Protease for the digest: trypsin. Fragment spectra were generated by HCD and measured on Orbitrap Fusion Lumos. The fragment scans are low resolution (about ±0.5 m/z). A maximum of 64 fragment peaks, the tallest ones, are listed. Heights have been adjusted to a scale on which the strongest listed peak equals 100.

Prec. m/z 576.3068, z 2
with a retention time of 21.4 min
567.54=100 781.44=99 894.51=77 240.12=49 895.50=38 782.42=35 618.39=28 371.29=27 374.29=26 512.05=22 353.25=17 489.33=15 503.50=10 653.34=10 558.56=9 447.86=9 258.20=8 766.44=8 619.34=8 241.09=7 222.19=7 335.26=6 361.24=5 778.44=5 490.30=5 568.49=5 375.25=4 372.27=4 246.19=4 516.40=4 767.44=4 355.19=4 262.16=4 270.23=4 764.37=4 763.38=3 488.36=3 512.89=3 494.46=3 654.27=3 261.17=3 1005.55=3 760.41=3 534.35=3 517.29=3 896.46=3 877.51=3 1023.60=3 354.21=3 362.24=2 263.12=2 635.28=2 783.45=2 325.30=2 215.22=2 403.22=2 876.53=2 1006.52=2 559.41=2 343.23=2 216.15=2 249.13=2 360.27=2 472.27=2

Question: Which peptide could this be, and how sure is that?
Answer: EKIYEDARK
Confidence in the match: 0.99

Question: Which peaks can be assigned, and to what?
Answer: 240.12 is b2-H2O | 258.20 is b2 | 343.23 is a3 | 353.25 is b3-H2O | 371.29 is b3 | 372.27 is b3+i | 374.29 is y3 | 375.25 is y3+i | 447.86 is y7^2 | 472.27 is y4-NH3 | 489.33 is y4 | 490.30 is y4+i | 512.05 is y8^2 | 516.40 is b4-H2O | 534.35 is b4 | 567.54 is prec-H2O^2 | 618.39 is y5 | 619.34 is y5+i | 760.41 is b6-H2O | 763.38 is y6-H2O | 764.37 is y6-NH3 | 778.44 is b6 | 781.44 is y6 | 782.42 is y6+i | 876.53 is y7-H2O | 877.51 is y7-NH3 | 894.51 is y7 | 895.50 is y7+i